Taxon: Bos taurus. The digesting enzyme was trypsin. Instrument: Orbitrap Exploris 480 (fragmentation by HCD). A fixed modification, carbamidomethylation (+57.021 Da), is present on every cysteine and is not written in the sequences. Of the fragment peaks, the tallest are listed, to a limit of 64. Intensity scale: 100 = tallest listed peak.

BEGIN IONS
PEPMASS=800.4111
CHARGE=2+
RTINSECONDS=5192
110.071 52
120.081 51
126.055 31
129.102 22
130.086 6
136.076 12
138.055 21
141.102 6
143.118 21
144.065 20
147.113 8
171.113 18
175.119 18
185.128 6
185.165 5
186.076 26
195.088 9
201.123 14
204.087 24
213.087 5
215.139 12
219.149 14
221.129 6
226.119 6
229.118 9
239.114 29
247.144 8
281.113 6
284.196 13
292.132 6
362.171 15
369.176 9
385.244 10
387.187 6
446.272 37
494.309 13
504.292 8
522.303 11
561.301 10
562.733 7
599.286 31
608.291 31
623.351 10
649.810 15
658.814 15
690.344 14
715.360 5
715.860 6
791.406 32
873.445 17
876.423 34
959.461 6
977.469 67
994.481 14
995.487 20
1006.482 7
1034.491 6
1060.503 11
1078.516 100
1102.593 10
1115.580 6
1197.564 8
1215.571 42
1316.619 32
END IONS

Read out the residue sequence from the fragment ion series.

Given a precursor m/z of 800.4111 and a charge of 2+, the neutral mass equals 1598.808 Da.

y series from the C-terminal end, starting value H2O + H+ (19.018):
y1 175.119: +156.101 = R
y 446.272: +271.153 = residues left unassigned
y 561.301: +115.029 = D
y 690.344: +129.043 = E
y 876.423: +186.079 = W
y 977.469: +101.046 = T
y 1078.516: +101.047 = T
y 1215.571: +137.055 = H
y 1316.619: +101.048 = T
The last y ion falls 283.20 short of MH+, which corresponds to residues left unassigned

b ladder (N-terminus first), start = proton (1.007):
b2 171.113: +170.106 = maybe A + V, or G + L/I; order not shown
b3 284.196: +113.083 = L/I
b4 385.244: +101.048 = T
b5 522.303: +137.059 = H
b6 623.351: +101.048 = T

These steps get as far as {170.106}LTHTTWED{271.153}R, leaving the gaps open. L is written for L/I.

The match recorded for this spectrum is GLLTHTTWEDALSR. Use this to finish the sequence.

170.106 Da is GL, whose residues add up to 170.106.
271.153 Da is ALS, whose residues add up to 271.153.
Whole peptide: calculated 1598.805 Da, measured 1598.808.

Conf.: 0.99
Peak annotations: imm H (110.071) | a2 (143.118) | b2 (171.113) | y1 (175.119) | internal AL (185.128) | internal LS (201.123) | internal LT (215.139) | internal TH (239.114) | b3 (284.196) | b4 (385.244) | internal DALS (387.187) | y4 (446.272) | a5 (494.309) | b5-H2O (504.292) | b5 (522.303) | y5 (561.301) | y10-H2O^2 (599.286) | y10^2 (608.291) | b6 (623.351) | y11-H2O^2 (649.810) | y11^2 (658.814) | y6 (690.344) | y12^2 (715.360) | y12^2 iso1 (715.860) | parent-H2O^2 (791.406) | y7 (876.423) | y8-H2O (959.461) | y8 (977.469) | y9-H2O (1060.503) | y9 (1078.516) | y10-H2O (1197.564) | y10 (1215.571) | y11 (1316.619)